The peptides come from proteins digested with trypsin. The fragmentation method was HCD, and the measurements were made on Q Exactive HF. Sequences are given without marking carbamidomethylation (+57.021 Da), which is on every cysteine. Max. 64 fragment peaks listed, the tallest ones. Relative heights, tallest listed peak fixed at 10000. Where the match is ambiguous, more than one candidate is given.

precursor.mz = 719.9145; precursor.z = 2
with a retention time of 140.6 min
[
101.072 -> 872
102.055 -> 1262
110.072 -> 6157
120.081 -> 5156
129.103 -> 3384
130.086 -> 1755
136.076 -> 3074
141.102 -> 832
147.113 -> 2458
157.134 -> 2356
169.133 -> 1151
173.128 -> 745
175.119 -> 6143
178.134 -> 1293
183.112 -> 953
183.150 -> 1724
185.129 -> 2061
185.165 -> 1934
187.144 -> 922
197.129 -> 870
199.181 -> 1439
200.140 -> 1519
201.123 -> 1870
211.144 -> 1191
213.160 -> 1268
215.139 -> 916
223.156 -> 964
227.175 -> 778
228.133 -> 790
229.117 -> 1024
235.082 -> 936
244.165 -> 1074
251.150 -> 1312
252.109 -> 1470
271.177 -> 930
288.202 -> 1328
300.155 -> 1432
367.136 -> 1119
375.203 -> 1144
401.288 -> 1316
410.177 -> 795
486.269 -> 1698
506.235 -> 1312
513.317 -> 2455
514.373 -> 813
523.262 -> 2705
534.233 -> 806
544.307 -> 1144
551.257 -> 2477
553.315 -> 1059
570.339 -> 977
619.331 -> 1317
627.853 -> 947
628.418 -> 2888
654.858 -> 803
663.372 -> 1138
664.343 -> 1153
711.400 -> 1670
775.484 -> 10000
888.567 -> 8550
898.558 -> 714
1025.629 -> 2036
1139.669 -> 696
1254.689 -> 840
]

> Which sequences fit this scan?
LADNHLFNLLIR
Match confidence: 0.99

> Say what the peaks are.
y1 175.119
y2 288.202
y3 401.288
y4 514.373
y5 628.418
y6 775.484
y7 888.567
y8 1025.629
y8 2+ 513.317
y9 1139.669
y9 2+ 570.339
y10 1254.689
y10 2+ 627.853
y11 2+ 663.372
b2 185.129
b3 300.155
b5 551.257
b6 664.343
y2-NH3 271.177
y11-NH3 2+ 654.858
b5-NH3 534.233
a2 157.134
a5 523.262
precursor-NH3 2+ 711.400
internal-LL-CO 199.181
internal-NL-CO 200.140
internal-HL-CO 223.156
internal-LL 227.175
internal-NL 228.133
internal-HL 251.150
internal-NH 252.109
internal-DNH 367.136
internal-LFN 375.203
immonium H 110.072
immonium F 120.081

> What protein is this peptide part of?
CaDmium Responsive (cdr-2, G5ECX9, Caenorhabditis elegans), residues 136 to 147.

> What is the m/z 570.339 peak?
The ion observed at m/z 570.339 is y9 2+. It represents the last 9 residues (NHLFNLLIR), charge 2+.

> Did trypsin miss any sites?
Zero missed sites.